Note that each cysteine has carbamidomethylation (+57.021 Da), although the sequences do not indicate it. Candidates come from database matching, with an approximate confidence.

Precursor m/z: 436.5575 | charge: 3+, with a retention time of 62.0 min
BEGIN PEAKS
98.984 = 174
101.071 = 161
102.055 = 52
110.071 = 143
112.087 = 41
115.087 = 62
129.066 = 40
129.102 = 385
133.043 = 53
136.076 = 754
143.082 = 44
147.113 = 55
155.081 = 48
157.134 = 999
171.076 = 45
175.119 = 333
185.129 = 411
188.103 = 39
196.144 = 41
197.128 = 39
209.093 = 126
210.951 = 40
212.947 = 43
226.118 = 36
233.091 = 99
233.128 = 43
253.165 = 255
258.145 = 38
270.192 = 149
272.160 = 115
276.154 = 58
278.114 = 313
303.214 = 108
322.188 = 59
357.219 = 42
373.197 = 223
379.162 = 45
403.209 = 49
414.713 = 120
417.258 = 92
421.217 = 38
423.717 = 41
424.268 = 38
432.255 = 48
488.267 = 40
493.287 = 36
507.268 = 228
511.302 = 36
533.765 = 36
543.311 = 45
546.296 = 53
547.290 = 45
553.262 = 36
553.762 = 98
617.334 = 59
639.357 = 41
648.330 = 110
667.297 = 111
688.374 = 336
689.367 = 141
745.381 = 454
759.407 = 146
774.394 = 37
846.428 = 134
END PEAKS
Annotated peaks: 102.055 [imm. E], 112.087 [imm. R-NH3], 136.076 [imm. Y], 157.134 [a2], 175.119 [y1], 185.129 [b2], 258.145 [int. EK], 278.114 [int. YN], 303.214 [y2], 373.197 [y6++], 379.162 [int. YNT], 414.713 [y7-H2O++], 423.717 [y7++], 432.255 [y3], 553.262 [y9-H2O++], 553.762 [y9-NH3++], 648.330 [y5], 745.381 [y6], 846.428 [y7]
Plausible peptides:
1. AIYNTPSEEKR, probability 0.99
Molecular formula: C56H90N16O20; Precursor mass error: -0.8 ppm; Bonds covered: 7 of 10; Taxon: Caenorhabditis elegans; Neutral mass: 1306.651 Da

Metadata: Material from Caenorhabditis elegans was analysed. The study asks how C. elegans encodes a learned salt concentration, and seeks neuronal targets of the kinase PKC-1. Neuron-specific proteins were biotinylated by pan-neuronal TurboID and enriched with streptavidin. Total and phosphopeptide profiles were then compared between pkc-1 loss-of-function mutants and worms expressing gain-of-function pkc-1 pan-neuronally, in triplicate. Sample conditions: material: whole animals, neuronal proteins labelled by TurboID; genotype: pkc-1(nj3) loss of function; pan-neuronal TurboID; time: young adult; extract: streptavidin-enriched proteins, total peptides. Enzyme used for proteolysis: trypsin. MS2 spectra: HCD, acquired on Q Exactive HF.